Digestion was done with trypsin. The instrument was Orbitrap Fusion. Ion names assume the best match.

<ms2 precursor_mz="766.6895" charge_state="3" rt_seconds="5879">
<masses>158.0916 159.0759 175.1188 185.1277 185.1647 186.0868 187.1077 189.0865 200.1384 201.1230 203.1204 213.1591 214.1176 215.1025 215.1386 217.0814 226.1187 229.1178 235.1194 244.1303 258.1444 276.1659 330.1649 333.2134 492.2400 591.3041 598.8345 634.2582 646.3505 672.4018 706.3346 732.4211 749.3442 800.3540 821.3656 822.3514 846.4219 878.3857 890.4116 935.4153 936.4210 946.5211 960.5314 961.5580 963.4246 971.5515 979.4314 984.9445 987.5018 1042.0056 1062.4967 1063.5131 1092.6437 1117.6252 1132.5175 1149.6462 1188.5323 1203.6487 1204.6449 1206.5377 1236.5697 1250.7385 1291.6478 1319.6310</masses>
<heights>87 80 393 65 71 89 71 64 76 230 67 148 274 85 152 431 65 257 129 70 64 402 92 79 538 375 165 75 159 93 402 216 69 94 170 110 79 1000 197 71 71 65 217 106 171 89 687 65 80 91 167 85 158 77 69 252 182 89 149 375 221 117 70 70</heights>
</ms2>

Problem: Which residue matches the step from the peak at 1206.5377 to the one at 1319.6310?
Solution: The residue matching the gap of 113.0933 is leucine or isoleucine (L/I), residue mass 113.0841.

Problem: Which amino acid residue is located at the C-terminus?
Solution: Arginine [R].

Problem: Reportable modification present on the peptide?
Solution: No, none.

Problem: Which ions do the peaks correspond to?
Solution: y1-NH3 = 158.0916, int(TG) = 159.0759, y1 = 175.1188, int(IA) = 185.1277, int(VS) = 187.1077, a2 = 189.0865, int(DI-CO) = 201.1230, int(DV) = 215.1025, int(IT) = 215.1386, b2 = 217.0814, int(VSG-H2O) = 226.1187, int(DI) = 229.1178, int(VSG) = 244.1303, int(SGI) = 258.1444, y2 = 276.1659, b3 = 330.1649, y4 = 492.2400, y5 = 591.3041, y6 = 706.3346, b7 = 800.3540, y7 = 821.3656, y8 = 878.3857, b8 = 963.4246, y9 = 979.4314, y18++ = 984.9445, b9 = 1062.4967, y11-NH3 = 1132.5175, b11-H2O = 1188.5323, b11 = 1206.5377, y12 = 1236.5697, b12 = 1319.6310

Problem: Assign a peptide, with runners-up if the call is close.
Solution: TDIAFDHYVSGITGDDVSETR
Reliability: 0.99

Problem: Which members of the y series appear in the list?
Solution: y1, y2, y4, y5, y6, y7, y8, y9, y12 and y18.